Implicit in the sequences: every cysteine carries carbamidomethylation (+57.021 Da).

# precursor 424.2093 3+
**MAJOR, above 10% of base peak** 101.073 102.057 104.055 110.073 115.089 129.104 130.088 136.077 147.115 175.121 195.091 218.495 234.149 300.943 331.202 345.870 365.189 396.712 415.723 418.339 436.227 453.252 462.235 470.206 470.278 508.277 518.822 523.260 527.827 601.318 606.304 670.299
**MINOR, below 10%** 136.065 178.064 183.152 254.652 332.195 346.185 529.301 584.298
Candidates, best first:
#1 KVNQMM(ox)SAMSK: 99%
Monoisotopic mass: 1269.5879 Da | Explained intensity: 46% | Backbone bonds with an ion: 7 of 10 | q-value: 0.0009 | Measured neutral mass: 1269.606 Da | Order not fixed by the main ion series: K1-Q4
Peak identities: 129.104 = y(1)-H2O, 104.055 = imm. M, 147.115 = y(1), 523.260 = y(5), 234.149 = y(2), 470.278 = b(4), 130.088 = y(1)-NH3, 436.227 = y(4), 365.189 = y(3), 670.299 = y(6), 601.318 = b(5), 453.252 = b(4)-NH3, 101.073 = imm. Q, 584.298 = b(5)-NH3

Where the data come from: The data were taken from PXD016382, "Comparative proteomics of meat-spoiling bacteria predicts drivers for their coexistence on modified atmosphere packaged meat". Sample details: material: bacterial cells; medium: meat simulation medium; time: exponential growth phase. The digest was prepared with trypsin. Fragmentation by HCD; spectra measured on Q Exactive HF-X.